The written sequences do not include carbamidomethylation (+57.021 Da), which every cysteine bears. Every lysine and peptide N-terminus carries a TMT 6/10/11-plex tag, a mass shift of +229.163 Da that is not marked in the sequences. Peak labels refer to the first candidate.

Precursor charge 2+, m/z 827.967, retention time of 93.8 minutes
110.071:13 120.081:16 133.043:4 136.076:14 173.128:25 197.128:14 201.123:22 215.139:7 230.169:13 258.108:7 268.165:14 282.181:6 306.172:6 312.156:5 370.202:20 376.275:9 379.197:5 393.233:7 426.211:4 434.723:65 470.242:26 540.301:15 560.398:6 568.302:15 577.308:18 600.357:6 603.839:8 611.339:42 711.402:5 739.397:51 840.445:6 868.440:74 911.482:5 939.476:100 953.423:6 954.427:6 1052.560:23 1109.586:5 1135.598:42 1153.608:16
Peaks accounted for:
120.081  imm(F)
136.076  imm(Y)
173.128  internal TV-CO
197.128  internal LT-H2O
201.123  internal TV
215.139  internal LT
230.169  whole tag
258.108  internal QE
393.233  b1
540.301  b2
611.339  b3
711.402  a4
739.397  b4
840.445  a5
868.440  b5
911.482  a6
939.476  b6
1052.560  b7
1135.598  b8-H2O
1153.608  b8
Sequence: YFAQEALTVLSLA, 99%
Formula: C75[13C]4H124N15[15N]O22; Theoretical neutral mass: 1653.9181 Da; Intensity explained: 67%; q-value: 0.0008; From protein: Serine/threonine-protein phosphatase 2A 65 kDa regulatory subunit A alpha isoform (Ppp2r1a, Q76MZ3); Location: 577-589; Order taken from the database: V9-A13

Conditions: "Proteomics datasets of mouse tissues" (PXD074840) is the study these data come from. Organism: Mus musculus. Tissue lysis in RIPA, acetone precipitation, trypsin digestion, TMT11plex labelling, ZIC-HILIC glycopeptide enrichment; Vanquish Neo nanoLC, Orbitrap Exploris 240, DDA stepped HCD. Sample details: strain: C57BL/6N; sex: male and female mixed in TMT set. Enzymatic digestion was performed using trypsin. MS instrument: Orbitrap Exploris 240 | fragmentation: HCD.